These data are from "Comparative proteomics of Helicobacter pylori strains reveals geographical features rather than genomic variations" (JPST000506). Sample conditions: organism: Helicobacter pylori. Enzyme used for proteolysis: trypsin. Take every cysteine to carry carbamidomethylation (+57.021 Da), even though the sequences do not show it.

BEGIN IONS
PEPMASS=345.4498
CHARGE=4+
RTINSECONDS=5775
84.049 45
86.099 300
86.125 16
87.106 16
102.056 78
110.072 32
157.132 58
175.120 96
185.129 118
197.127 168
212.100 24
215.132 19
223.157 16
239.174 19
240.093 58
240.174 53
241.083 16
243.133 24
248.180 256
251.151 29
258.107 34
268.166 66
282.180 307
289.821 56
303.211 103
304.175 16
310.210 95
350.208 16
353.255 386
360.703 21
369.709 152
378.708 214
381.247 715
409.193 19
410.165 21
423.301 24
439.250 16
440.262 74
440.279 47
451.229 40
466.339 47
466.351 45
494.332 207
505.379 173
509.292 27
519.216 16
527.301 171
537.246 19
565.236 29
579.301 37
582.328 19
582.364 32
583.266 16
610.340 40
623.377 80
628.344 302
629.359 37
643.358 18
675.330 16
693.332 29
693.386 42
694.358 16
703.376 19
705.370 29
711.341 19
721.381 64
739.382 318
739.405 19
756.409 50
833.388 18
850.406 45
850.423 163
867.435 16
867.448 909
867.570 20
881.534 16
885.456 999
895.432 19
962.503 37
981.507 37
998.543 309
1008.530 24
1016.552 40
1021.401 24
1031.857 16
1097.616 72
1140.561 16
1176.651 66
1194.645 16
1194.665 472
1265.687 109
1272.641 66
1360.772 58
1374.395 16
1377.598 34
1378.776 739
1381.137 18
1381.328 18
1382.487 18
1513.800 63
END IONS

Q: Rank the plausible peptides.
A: IAPVIEQTSHKR
Confidence: 99%

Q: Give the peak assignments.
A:
immonium L/I: 86.099
immonium E: 102.056
immonium H: 110.072
a2: 157.132
y1: 175.120
b2: 185.129
int(PV): 197.127
int(EQ-H2O): 240.093
int(IE): 243.133
int(EQ): 258.107
int(APV): 268.166
b3: 282.180
y2: 303.211
int(PVI): 310.210
a4: 353.255
y6-H2O 2+: 369.709
y6 2+: 378.708
b4: 381.247
int(PVIE): 439.250
y3: 440.279
a5: 466.339
b5: 494.332
y4-H2O: 509.292
y4: 527.301
y5-H2O: 610.340
b6: 623.377
y5: 628.344
y6-NH3: 739.382
y6: 756.409
y7-H2O: 867.448
y7: 885.456
y8-NH3: 981.507
y8: 998.543
y9: 1097.616
y10-H2O: 1176.651
y10: 1194.665
y11: 1265.687
precursor: 1378.776

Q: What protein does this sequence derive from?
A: Beta sliding clamp (dnaN, O25242, Helicobacter pylori), residues 141 to 152.

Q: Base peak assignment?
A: You are looking at y7 at m/z 885.456, which corresponds to the last 7 residues (EQTSHKR), charge 1+.

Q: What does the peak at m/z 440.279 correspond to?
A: m/z 440.279 is labelled y3, which refers to the last 3 residues (HKR), charge 1+.